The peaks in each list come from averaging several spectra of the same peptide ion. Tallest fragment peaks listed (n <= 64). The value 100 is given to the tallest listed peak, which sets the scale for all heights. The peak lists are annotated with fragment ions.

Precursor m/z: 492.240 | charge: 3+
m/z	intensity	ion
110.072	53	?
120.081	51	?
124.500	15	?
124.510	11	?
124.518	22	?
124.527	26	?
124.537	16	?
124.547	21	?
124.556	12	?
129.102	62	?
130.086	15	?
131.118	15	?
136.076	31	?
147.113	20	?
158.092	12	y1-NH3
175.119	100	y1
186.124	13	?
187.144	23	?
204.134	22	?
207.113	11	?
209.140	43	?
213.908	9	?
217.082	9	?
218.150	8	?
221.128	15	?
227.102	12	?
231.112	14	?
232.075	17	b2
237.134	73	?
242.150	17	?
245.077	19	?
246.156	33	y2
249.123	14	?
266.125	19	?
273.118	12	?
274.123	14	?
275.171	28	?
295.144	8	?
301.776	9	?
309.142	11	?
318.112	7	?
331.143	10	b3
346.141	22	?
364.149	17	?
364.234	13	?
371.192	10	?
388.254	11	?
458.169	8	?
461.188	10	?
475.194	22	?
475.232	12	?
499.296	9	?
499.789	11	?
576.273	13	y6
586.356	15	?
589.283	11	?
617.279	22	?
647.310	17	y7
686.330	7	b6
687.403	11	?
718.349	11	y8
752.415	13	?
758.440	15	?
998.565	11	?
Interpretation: AC[+57.0215]VINQAAATGGDAR (99%)
PTMs: carbamidomethylation on C2; Molecular formula: C58H99N21O22S; Calculated monoisotopic mass: 1473.6994 Da; Matched intensity: 18%; Cleavages seen: 8 of 14; Order not shown by the fragments: A1-C2, I4-Q6, T10-D13

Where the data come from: Taxonomy: Escherichia coli. The method of fragmentation was HCD.